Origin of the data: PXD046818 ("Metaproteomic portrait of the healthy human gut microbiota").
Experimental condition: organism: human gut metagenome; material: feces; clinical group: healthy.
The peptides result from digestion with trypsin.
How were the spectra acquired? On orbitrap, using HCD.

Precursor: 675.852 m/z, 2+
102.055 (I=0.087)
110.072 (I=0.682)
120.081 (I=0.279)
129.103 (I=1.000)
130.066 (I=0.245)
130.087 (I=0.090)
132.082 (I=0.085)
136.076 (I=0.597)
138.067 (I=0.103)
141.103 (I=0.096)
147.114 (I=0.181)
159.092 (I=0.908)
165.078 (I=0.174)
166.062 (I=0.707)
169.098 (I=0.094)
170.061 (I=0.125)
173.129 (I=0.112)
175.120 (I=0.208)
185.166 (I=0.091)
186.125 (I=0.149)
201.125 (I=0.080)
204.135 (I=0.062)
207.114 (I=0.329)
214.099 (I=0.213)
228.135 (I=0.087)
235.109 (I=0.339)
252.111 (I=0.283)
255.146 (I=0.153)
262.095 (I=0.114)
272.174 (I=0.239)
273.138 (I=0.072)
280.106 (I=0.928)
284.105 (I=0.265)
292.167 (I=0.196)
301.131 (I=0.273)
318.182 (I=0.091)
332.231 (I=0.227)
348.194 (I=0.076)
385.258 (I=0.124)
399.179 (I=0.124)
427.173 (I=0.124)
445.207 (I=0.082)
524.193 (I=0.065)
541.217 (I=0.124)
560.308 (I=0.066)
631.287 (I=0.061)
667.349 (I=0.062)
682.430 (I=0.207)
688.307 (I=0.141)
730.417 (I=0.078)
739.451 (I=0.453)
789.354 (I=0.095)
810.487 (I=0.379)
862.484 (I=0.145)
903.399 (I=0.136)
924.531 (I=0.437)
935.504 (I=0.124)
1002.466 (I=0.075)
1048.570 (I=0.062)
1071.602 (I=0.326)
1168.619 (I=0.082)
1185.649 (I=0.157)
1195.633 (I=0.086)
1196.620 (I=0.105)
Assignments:
m/z 110.07: H immonium
m/z 120.08: F immonium
m/z 138.07: a1
m/z 166.06: b1
m/z 173.13: internal SI-CO
m/z 175.12: y1
m/z 201.13: internal SI
m/z 252.11: a2
m/z 255.15: y2-NH3
m/z 262.10: b2-H2O
m/z 272.17: y2
m/z 280.11: b2
m/z 385.26: y3
m/z 399.18: a3
m/z 427.17: b3
m/z 524.19: b4-NH3
m/z 541.22: b4
m/z 682.43: y6
m/z 739.45: y7
m/z 810.49: y8
m/z 924.53: y9
m/z 1071.60: y10
m/z 1168.62: y11-NH3
m/z 1185.65: y11
Suggested sequence: [+27.9949]-HNFNAGPSILPR [0.90]
PTMs: formylation on the N-terminus
Chemical formula: C60H91N19O17
Theoretical neutral mass: 1349.6840 Da
Matched intensity: 46%
Observed mass: 1349.689 Da
Stretches of unproven order: P7-I9